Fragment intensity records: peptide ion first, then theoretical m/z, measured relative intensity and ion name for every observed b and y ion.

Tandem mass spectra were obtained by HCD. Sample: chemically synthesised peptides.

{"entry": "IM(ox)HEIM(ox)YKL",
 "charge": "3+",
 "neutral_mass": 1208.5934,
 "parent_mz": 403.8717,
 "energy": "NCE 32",
 "moz": [132.102,199.596,260.197,261.127,264.118,320.660,398.186,423.260,475.244,527.228,539.757,548.762,570.296,640.312,683.380,787.348,812.422,949.481],
 "intensity": [0.330,0.070,0.710,0.140,0.100,0.080,0.370,0.290,0.180,1.000,0.040,0.130,0.270,0.210,0.090,0.070,0.160,0.050],
 "label": ["y1","b3 2+","y2","b2","b4 2+","b5 2+","b3","y3","y7 2+","b4","b8 2+","y8 2+","y4","b5","y5","b6","y6","y7"]}

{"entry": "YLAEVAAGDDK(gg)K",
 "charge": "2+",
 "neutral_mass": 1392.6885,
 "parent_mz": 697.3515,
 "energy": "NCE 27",
 "moz": [147.113,277.155,348.192,389.251,459.238,477.234,504.278,559.278,576.303,619.305,647.340,676.326,718.377,747.363,818.400,917.469,1046.511,1117.548],
 "intensity": [0.110,0.400,0.220,0.100,0.060,0.240,0.110,0.120,0.190,0.130,0.190,0.550,0.110,0.560,1.000,0.420,0.300,0.560],
 "label": ["y1","b2","b3","y2","y8 2+","b4","y3","y10 2+","b5","y4","b6","y5","b7","y6","y7","y8","y9","y10"]}

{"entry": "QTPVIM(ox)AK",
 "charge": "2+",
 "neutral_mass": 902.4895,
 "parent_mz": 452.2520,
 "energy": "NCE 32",
 "moz": [147.113,218.150,230.114,337.699,365.185,478.269,577.338,674.391,775.438],
 "intensity": [0.090,0.140,0.210,0.930,0.400,0.690,0.360,1.000,0.020],
 "label": ["y1","y2","b2","y6 2+","y3","y4","y5","y6","y7"]}

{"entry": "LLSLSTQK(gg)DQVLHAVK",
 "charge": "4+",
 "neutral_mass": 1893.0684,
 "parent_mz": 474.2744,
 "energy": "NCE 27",
 "moz": [147.113,227.175,246.181,314.207,317.218,384.556,397.748,454.277,455.261,460.925,489.935,527.630,556.641,567.361,576.330,594.335,640.359,664.364,666.430,690.883,734.399,790.941,794.488,834.457,909.515,1151.653],
 "intensity": [0.080,0.200,0.040,0.030,0.060,0.010,0.010,0.110,0.050,0.010,0.050,0.070,0.140,0.150,0.110,0.070,0.080,0.020,0.060,0.180,1.000,0.110,0.040,0.140,0.060,0.030],
 "label": ["y1","b2","y2","b3","y3","y9 3+","y7 2+","y4","y8 2+","y11 3+","y12 3+","y13 3+","y14 3+","y5","y9 2+","y15 3+","y10 2+","b11 2+","y6","y11 2+","y12 2+","y13 2+","y7","y14 2+","y8","y9"]}

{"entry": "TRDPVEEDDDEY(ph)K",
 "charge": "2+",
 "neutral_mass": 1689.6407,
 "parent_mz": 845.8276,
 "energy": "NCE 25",
 "moz": [147.113,258.156,373.183,390.142,519.185,569.304,634.212,698.347,749.239,827.389,864.266,942.416,993.308,1057.443,1122.351,1172.470,1301.513,1318.472,1433.499,1544.542],
 "intensity": [0.150,0.130,1.000,0.540,0.290,0.320,0.330,0.280,0.290,0.640,0.110,0.440,0.160,0.420,0.120,0.360,0.600,0.590,0.110,0.140],
 "label": ["y1","b2","b3","y2","y3","b5","y4","b6","y5","b7","y6","b8","y7","b9","y8","b10","b11","y10","y11","b12"]}

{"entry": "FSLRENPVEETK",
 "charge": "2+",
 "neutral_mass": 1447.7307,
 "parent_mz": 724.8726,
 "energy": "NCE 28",
 "moz": [147.113,248.160,377.203,506.246,702.367,747.378,943.500,1072.542,1201.585,1302.632],
 "intensity": [0.250,1.000,0.250,0.250,0.250,0.500,0.500,0.500,1.000,0.250],
 "label": ["y1","y2","y3","y4","y6","b6","b8","b9","b10","b11"]}

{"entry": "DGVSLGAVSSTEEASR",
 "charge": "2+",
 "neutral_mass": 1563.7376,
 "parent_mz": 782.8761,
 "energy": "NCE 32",
 "moz": [173.056,175.119,262.151,272.124,333.188,359.156,462.231,472.240,529.262,591.273,600.299,692.321,699.367,779.353,866.385,965.453,1036.491,1093.512,1206.596,1293.628],
 "intensity": [0.040,0.040,0.030,0.140,0.070,0.110,0.070,0.010,0.020,0.040,0.050,0.080,0.010,0.200,0.730,0.430,0.240,1.000,0.170,0.220],
 "label": ["b2","y1","y2","b3","y3","b4","y4","b5","b6","y5","b7","y6","b8","y7","y8","y9","y10","y11","y12","y13"]}

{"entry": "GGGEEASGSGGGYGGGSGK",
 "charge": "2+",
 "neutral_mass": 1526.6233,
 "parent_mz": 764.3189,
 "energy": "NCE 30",
 "moz": [115.050,147.113,172.072,204.134,301.114,348.188,405.209,430.157,462.231,501.194,588.226,625.294,682.315,739.337,796.358,883.390,940.412,1027.444,1098.481,1227.524],
 "intensity": [0.030,0.030,0.090,0.070,0.210,0.120,0.110,0.150,0.320,0.180,0.110,0.060,0.130,0.150,0.390,0.320,0.710,1.000,0.490,0.140],
 "label": ["b2","y1","b3","y2","b4","y4","y5","b5","y6","b6","b7","y7","y8","y9","y10","y11","y12","y13","y14","y15"]}

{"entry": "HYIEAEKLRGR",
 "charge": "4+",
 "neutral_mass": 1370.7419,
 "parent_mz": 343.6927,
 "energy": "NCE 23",
 "moz": [175.119,251.166,277.172,301.130,315.214,357.880,379.735,412.235,414.214,415.254,479.775,536.317,543.256,614.293],
 "intensity": [0.027,0.054,0.338,0.230,0.324,0.041,0.514,0.068,0.459,1.000,0.378,0.054,0.257,0.041],
 "label": ["y1","y4 2+","y7 3+","b2","y5 2+","y9 3+","y6 2+","y10 3+","b3","y7 2+","y8 2+","y9 2+","b4","b5"]}